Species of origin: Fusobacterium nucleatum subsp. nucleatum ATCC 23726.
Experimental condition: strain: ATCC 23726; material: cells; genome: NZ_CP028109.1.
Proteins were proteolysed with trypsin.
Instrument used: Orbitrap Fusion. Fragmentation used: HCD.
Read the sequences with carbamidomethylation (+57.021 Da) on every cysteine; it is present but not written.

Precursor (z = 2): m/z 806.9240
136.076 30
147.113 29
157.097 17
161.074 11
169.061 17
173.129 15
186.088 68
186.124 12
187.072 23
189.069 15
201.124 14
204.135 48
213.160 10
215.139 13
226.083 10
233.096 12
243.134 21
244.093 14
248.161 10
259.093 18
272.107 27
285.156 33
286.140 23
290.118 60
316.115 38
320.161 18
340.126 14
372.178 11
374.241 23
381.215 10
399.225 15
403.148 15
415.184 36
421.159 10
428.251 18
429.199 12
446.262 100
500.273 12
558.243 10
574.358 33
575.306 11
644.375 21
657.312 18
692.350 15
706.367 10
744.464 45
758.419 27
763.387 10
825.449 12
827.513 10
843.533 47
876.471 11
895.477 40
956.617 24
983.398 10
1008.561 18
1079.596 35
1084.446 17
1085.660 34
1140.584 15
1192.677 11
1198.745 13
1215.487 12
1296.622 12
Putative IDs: {"GMTMIALHNGGGVGIGK": "90%"}
Modifications: none
Error: +6.8 ppm
Matched intensity: 29%
Bond coverage: 12 of 16
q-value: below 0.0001
From protein: Urocanate hydratase (hutU, D5RDU2)
Measured neutral mass: 1611.833 Da
Residues the ladder does not order: G1-M2, G10-V13
Fragment annotation: 147.11 -> y1, 161.07 -> a2, 186.12 -> y2-H2O, 189.07 -> b2, 204.14 -> y2, 272.11 -> b3-H2O, 290.12 -> b3, 374.24 -> y4, 403.15 -> b4-H2O, 421.16 -> b4, 644.38 -> y8, 758.42 -> y9, 895.48 -> y10, 1008.56 -> y11, 1079.60 -> y12, 1192.68 -> y13, 1296.62 -> b14
Likely also present: VGEEIEIVGIKPTTK [z=2] - 157.10 -> b2, 248.16 -> y2, 286.14 -> b3, 415.18 -> b4, 446.26 -> y4, 574.36 -> y5, 657.31 -> b6, 744.46 -> y7, 843.53 -> y8, 956.62 -> y9, 1085.66 -> y10, 1198.75 -> y11